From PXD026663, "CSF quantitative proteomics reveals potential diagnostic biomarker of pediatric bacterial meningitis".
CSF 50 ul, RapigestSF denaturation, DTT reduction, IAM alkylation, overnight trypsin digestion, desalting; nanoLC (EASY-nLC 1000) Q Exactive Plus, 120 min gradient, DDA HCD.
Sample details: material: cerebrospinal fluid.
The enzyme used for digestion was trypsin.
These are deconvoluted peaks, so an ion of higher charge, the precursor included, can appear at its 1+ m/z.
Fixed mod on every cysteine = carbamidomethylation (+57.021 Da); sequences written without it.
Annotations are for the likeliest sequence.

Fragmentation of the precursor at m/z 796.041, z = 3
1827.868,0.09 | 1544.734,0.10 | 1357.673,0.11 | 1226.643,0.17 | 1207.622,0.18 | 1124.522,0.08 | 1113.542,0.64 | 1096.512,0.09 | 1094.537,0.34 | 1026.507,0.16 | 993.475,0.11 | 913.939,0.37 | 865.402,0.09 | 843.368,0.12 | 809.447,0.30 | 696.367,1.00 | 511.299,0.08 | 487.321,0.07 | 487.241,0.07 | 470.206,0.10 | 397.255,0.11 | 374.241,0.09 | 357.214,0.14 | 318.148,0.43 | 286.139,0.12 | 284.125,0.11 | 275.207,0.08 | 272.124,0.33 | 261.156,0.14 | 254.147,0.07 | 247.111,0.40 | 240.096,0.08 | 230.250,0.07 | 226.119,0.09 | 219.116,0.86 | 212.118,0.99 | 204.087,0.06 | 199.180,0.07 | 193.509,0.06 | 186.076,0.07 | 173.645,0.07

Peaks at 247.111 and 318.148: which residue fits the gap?
Spacing 71.037 -> alanine (A), residue mass 71.037.

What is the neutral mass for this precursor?
With 1.00728 as the proton mass, (m/z − 1.00728) × 3 = 2385.101 Da.

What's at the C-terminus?
Lysine (K).

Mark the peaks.
219.116 = a2 | 247.111 = b2 | 284.125 = PGE internal | 318.148 = b3 | 397.255 = y3 | 470.206 = PGEW internal | 511.299 = y4 | 843.368 = b8 | 865.402 = y14++ | 913.939 = y15++ | 1026.507 = y8 | 1096.512 = y9-NH3 | 1113.542 = y9 | 1226.643 = y10 | 1357.673 = y11

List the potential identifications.
M(ox)VAQNPGEWMLSCQNLNHLK
How sure: 99%

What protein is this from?
Ceruloplasmin (CP, P00450), residues 326 to 345.